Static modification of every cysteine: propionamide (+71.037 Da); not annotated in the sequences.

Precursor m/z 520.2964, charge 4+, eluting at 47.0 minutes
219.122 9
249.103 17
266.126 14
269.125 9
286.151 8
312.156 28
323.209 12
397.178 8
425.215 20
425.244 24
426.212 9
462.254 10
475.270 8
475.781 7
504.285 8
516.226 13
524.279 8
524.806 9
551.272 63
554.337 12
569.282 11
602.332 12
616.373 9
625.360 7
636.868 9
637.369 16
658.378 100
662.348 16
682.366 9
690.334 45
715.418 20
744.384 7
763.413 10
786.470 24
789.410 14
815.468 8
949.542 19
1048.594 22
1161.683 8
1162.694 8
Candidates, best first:
  HQPGGGK[Formyl]VQIVYKPVDLSK (0.85)
PTMs: formylation on K7 | Monoisotopic mass: 2077.1320 Da | Explained intensity: 59% | Backbone bonds with an ion: 9 of 18 | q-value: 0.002
Annotation: 249.103 = b2-NH3+, 266.126 = b2+, 269.125 = internal PGGG, 312.156 = internal PVD, 425.215 = internal PGGGK[Formyl], 462.254 = y4+, 475.270 = y8++, 504.285 = internal QIVY, 516.226 = b6-H2O+, 524.279 = internal PGGGK[Formyl]V, 524.806 = y9++, 636.868 = y11-NH3++, 658.378 = y6+, 690.334 = b7+, 786.470 = y7+, 789.410 = b8+, 949.542 = y8+, 1048.594 = y9+, 1161.683 = y10+, 1162.694 = y10+ 13C

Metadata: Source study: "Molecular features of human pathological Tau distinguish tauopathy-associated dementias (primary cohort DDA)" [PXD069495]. The biological material was derived from Homo sapiens. Experimental condition: material: cerebral cortex; clinical group: Alzheimer disease; extract: sarkosyl-insoluble fraction. The proteins underwent trypsin digestion. MS instrument: timsTOF Pro.